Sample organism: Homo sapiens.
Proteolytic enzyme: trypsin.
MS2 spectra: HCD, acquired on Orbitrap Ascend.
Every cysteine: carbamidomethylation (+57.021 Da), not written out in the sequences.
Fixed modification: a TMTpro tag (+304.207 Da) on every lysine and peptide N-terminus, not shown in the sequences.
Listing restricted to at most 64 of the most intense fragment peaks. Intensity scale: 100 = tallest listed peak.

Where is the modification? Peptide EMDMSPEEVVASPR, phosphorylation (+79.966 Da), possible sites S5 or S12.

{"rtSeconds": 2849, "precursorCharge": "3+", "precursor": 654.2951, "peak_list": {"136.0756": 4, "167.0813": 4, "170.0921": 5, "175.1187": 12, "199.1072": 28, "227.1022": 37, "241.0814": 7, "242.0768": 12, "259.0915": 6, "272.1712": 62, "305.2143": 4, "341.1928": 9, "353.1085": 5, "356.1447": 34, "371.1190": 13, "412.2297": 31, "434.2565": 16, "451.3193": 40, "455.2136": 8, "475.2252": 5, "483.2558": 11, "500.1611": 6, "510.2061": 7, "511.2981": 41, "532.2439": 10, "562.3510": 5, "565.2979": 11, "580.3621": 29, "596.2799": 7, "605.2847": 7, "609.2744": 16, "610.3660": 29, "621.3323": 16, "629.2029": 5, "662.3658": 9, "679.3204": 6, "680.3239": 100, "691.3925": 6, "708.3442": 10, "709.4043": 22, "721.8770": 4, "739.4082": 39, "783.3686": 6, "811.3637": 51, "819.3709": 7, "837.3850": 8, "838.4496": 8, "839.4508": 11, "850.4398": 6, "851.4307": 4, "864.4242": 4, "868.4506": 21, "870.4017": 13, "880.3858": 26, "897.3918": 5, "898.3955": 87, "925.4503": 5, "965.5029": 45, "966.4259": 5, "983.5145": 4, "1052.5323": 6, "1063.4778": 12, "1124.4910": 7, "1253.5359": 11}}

There is a fit between y(5) at 609.2744, b(5) at 898.3955 and y(9) at 1063.4778 and S12, and none between y(5) at 609.2744, b(5) at 898.3955 and y(9) at 1063.4778 and S5. The site is S12, that is, EMDMSPEEVVAS(ph)PR.

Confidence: 99%
Identified fragments: 175.1187 = y(1), 199.1072 = internal PE-CO, 227.1022 = internal PE, 241.0814 = internal EE-H2O, 259.0915 = internal EE, 272.1712 = y(2), 305.2143 = cleaved tag, 341.1928 = y(3)-H3PO4, 356.1447 = internal PEE, 412.2297 = y(4)-H3PO4, 434.2565 = b(1), 455.2136 = internal PEEV, 483.2558 = y(9)-H3PO4++, 510.2061 = y(4), 511.2981 = y(5)-H3PO4, 532.2439 = y(9)++, 565.2979 = b(2), 609.2744 = y(5), 610.3660 = y(6)-H3PO4, 680.3239 = b(3), 708.3442 = y(6), 739.4082 = y(7)-H3PO4, 783.3686 = a(4), 811.3637 = b(4), 819.3709 = y(7)-H2O, 837.3850 = y(7), 868.4506 = y(8)-H3PO4, 870.4017 = a(5), 880.3858 = b(5)-H2O, 898.3955 = b(5), 965.5029 = y(9)-H3PO4, 966.4259 = y(8), 1052.5323 = y(10)-H3PO4, 1063.4778 = y(9), 1124.4910 = b(7), 1253.5359 = b(8)